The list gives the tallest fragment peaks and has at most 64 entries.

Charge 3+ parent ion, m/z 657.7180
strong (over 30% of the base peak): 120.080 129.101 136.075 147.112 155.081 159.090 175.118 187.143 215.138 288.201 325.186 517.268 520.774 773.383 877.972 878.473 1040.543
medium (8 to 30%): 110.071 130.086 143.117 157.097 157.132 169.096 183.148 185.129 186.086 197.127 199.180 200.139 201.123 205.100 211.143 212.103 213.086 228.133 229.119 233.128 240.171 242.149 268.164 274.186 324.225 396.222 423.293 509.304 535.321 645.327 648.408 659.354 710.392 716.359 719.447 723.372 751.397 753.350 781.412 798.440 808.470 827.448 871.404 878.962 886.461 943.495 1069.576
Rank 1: IAPNLPLLVPGIGAQGGDIR 99%
Modifications: none; Molecular formula: C89H151N25O25; Mass error: +0.4 ppm; Share of listed intensity explained: 42%; Bonds covered: 13 of 19; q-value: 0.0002; Residues whose order the peaks leave open: I1-A2, P3-N4, P6-L7, L8-V9, G16-D18
Assigned peaks:
157.132,a(2)
175.118,y(1)
185.129,b(2)
228.133,internal GIG
242.149,internal IGA
268.164,internal PGI
288.201,y(2)
324.225,internal LPL
325.186,internal PNL
396.222,b(4)
423.293,internal PLLV
509.304,b(5)
517.268,y(5)
520.774,y(11)^2
535.321,internal PNLPL
645.327,y(6)
648.408,internal PNLPLL
716.359,y(7)
719.447,b(7)
773.383,y(8)
886.461,y(9)
943.495,y(10)
1040.543,y(11)

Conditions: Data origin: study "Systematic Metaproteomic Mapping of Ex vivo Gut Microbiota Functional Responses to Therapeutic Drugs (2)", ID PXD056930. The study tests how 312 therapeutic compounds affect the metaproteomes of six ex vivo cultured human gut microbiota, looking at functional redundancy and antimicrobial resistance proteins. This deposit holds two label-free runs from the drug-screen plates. Conditions of this sample: organism: human gut metagenome; material: feces (ex vivo cultured gut microbiota). Protease used: trypsin. Setup: Orbitrap Exploris 480, HCD.